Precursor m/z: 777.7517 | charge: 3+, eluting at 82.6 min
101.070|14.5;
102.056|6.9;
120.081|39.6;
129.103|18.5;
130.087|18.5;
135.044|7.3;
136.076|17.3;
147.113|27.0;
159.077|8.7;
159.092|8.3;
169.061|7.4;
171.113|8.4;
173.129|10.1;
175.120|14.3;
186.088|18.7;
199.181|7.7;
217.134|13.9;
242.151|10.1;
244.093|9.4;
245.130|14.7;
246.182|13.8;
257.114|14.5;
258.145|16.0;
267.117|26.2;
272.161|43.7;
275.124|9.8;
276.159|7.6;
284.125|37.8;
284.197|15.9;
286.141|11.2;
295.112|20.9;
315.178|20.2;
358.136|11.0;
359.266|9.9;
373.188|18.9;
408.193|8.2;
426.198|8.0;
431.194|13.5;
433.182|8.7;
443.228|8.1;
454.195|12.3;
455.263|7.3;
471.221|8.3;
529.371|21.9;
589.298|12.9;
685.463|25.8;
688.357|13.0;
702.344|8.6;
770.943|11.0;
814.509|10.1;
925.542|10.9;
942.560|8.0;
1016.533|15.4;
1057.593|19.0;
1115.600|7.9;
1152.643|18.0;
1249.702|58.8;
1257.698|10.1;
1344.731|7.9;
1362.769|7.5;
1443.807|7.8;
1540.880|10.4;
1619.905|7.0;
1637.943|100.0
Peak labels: 101.070 [imm Q]; 102.056 [imm E]; 120.081 [imm F]; 129.103 [y1-H2O]; 130.087 [y1-NH3]; 147.113 [y1]; 159.077 [b2]; 246.182 [y2]; 272.161 [b3]; 284.125 [PAD internal]; 284.197 [GLL internal]; 286.141 [EGV internal]; 359.266 [y3]; 373.188 [PFQ internal]; 431.194 [FPAD internal]; 529.371 [y5]; 685.463 [y7]; 702.344 [b7]; 814.509 [y8]; 925.542 [y9-NH3]; 942.560 [y9]; 1057.593 [y10]; 1115.600 [y21(2+)]; 1257.698 [y12]
Rank 1: TGIFPADPFQSLDQEGVGLLVK (0.99)
Calculated monoisotopic mass: 2330.2158 Da; Error: +7.5 ppm; Intensity explained: 41%; Cleavages seen: 13 of 21; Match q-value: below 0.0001; Protein: Pyruvate, phosphate dikinase (ppdK, A0A0B7GVS2); Protein positions: 812-833

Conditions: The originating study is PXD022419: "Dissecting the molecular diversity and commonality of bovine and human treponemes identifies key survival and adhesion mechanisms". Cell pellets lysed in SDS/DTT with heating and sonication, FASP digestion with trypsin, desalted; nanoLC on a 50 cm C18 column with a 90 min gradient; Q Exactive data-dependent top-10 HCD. Sample conditions: material: cell pellet. Protease used: trypsin. Data were collected on Q Exactive.